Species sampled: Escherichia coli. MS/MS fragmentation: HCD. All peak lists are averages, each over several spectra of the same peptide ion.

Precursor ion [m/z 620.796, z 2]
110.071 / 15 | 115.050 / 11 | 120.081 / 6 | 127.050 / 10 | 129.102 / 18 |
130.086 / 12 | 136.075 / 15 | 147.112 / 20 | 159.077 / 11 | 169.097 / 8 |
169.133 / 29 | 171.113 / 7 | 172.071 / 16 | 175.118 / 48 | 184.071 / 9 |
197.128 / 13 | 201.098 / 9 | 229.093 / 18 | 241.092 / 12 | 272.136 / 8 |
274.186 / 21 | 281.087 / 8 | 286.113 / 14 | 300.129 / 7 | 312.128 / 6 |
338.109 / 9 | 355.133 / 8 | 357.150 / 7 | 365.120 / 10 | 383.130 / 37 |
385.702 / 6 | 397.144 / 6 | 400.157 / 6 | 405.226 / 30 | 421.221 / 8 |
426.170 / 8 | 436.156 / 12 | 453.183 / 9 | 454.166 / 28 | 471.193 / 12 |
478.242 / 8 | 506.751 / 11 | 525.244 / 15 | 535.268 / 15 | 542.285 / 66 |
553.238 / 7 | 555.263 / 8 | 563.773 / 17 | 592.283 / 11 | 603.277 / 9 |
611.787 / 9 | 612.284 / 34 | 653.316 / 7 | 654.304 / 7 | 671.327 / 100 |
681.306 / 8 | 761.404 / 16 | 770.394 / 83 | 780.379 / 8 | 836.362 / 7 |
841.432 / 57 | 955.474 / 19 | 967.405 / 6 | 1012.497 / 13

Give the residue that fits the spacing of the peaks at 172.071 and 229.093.
The gap is 57.022, which matches glycine (G), residue mass 57.021.

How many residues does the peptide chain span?
13 residues.

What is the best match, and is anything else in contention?
* GGGGGNAVEHMVR: 0.99

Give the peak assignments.
Imm-H 110.071
b2 115.050
internal AV 171.113
b3 172.071
y1 175.118
a4 201.098
b4 229.093
y2 274.186
b5 286.113
internal GGNA 300.129
b6-NH3 383.130
y6^2+ 385.702
b6 400.157
y3 405.226
y7^2+ 421.221
b7-H2O 453.183
b7-NH3 454.166
b7 471.193
y8^2+ 478.242
y9^2+ 506.751
y4 542.285
b8-NH3 553.238
y11-NH3^2+ 555.263
y11^2+ 563.773
y12^2+ 592.283
parent-H2O^2+ 611.787
parent-NH3^2+ 612.284
y5-H2O 653.316
y5-NH3 654.304
y5 671.327
y6 770.394
b10 836.362
y7 841.432
y8 955.474
b11 967.405
y9 1012.497

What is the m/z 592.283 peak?
m/z 592.283, ion y12^2+, the last 12 residues (GGGGNAVEHMVR), charge 2+.